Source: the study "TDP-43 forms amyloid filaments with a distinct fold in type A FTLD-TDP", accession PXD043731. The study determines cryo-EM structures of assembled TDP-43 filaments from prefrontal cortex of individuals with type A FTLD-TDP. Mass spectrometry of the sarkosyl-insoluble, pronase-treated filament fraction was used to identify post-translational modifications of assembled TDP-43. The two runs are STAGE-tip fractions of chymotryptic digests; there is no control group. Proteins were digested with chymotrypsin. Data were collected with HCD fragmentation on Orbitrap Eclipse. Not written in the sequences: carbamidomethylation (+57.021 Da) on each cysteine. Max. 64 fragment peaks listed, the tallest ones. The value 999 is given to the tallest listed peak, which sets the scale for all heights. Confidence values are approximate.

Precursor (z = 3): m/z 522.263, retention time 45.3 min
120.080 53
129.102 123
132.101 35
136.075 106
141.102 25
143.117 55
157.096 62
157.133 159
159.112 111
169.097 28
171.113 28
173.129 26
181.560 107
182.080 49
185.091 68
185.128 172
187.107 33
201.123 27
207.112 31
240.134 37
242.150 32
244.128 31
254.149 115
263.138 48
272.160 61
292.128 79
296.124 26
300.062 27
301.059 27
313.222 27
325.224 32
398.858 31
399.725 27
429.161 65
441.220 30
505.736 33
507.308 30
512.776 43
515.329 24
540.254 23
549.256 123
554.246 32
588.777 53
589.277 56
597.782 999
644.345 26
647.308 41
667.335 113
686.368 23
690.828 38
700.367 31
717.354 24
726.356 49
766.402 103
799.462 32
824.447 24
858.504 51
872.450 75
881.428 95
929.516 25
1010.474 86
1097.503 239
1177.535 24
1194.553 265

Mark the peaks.
507.308,y4
667.335,y5 +C
766.402,y6 +V
881.428,y7 +D
441.220,y7^2+
1010.474,y8 +E
505.736,y8^2+
1097.503,y9 +S
549.256,y9^2+
1194.553,y10 +P
597.782,y10^2+
647.308,y11^2+ +V
690.828,y12^2+ +S
726.356,y13^2+ +A
185.128,b2 +LA
272.160,b3 +S
540.254,y9-H2O^2+
1177.535,y10-NH3
588.777,y10-H2O^2+
589.277,y10-NH3^2+
717.354,y13-H2O^2+
254.149,b3-H2O
157.133,a2
157.096,internal PS-CO
159.112,internal SV-CO
169.097,internal SV-H2O
185.091,internal PS
187.107,internal SV
429.161,internal PSED
120.080,immonium F

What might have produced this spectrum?
#1 LASVPSEDVCKRGF 99%

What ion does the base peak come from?
What appears at m/z 597.782 is y10^2+, namely the last 10 residues (PSEDVCKRGF), charge 2+.

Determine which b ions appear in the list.
b2 and b3.

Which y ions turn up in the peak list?
y4, y5, y6, y7, y8, y9, y10, y11, y12 and y13.